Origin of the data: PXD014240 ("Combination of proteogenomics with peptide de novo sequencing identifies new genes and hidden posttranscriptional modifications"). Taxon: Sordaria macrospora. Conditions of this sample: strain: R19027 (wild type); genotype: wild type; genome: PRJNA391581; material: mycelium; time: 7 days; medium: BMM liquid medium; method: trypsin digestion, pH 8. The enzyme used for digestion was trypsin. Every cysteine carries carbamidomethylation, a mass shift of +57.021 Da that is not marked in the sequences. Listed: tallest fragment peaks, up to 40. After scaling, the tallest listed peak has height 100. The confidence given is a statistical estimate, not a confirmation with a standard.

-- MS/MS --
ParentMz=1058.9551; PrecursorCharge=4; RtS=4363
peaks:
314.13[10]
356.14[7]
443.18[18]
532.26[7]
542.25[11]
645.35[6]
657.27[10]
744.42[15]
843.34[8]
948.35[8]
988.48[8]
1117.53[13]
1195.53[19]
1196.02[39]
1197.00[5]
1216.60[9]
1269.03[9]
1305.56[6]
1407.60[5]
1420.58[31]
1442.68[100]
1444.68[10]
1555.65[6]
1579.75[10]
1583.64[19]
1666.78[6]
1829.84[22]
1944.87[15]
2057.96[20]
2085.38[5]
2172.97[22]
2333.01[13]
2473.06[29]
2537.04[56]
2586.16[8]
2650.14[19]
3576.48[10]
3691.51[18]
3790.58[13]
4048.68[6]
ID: SPEEVDGEKGNYDYLM[Oxidation]GCDLDYSHPEVEEDVLNWGR
Match confidence: 0.99
Modified residues: oxidation on M16
Calculated monoisotopic mass: 4231.7899 Da
Intensity explained: 95%
Bonds covered: 25 of 35
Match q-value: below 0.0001
Protein match: Glycosyl hydrolase family 13 catalytic domain-containing protein (SMACR_08188, A0A8S8ZMW5)
Location: 217-252
Species: Sordaria macrospora
Residues the ladder does not order: S1-P2, G7-E8, K9-Y12, P25-E26, E29-D30, N33-R36
Fragment ions: b3 at 314.13, internal-PEE at 356.14, b4 at 443.18, y4 at 532.26, b5 at 542.25, y5 at 645.35, b6 at 657.27, y6 at 744.42, b8 at 843.34, y8 at 988.48, y9 at 1117.53, y20++ at 1195.53, y20++ 13C at 1196.02, y10 at 1216.60, y21++ at 1269.03, b12 at 1305.56, b13 at 1420.58, y12 at 1442.68, a14 at 1555.65, y13 at 1579.75, b14 at 1583.64, y14 at 1666.78, y15 at 1829.84, y16 at 1944.87, y17 at 2057.96, y18 at 2172.97, y19 at 2333.01, y21-CH4SO at 2473.06, y21 at 2537.04, y22-CH4SO at 2586.16, y22 at 2650.14, y30 at 3576.48, y31 at 3691.51, y32 at 3790.58, y34 at 4048.68